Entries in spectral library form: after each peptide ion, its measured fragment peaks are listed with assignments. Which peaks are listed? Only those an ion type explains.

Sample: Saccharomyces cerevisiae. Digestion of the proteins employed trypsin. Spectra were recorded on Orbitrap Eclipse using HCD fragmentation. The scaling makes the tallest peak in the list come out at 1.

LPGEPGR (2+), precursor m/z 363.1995
158.0920 | 0.12 (y1-NH3)
175.1179 | 0.47 (y1)
284.1226 | 0.09 (int(PGE))
306.6579 | 0.64 (y6++)
312.1666 | 0.14 (y3-NH3)
329.1922 | 0.57 (y3)
458.2329 | 0.11 (y4)
515.2552 | 1.00 (y5)
612.3098 | 0.41 (y6)
How sure: confident

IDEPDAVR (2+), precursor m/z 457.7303
175.1185 | 0.22 (y1)
201.1224 | 0.50 (a2)
229.1175 | 0.41 (b2)
345.2230 | 0.30 (y3)
460.2477 | 0.18 (y4)
557.3022 | 1.00 (y5)
686.3412 | 0.43 (y6)
801.3697 | 0.84 (y7)
How sure: confident

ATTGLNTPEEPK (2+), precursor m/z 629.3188
173.0915 | 0.20 (b2)
244.1646 | 0.77 (y2)
256.1294 | 0.16 (b3-H2O)
272.1618 | 0.14 (int(TGL))
313.1489 | 0.14 (b4-H2O)
355.1988 | 0.15 (y3-H2O)
534.2723 | 0.24 (y10-H2O++)
599.3024 | 0.85 (y5)
700.3458 | 0.38 (y6)
797.3647 | 0.19 (y7-NH3)
814.3907 | 1.00 (y7)
927.4690 | 0.20 (y8)
984.4933 | 0.63 (y9)
1085.5425 | 0.54 (y10)
How sure: confident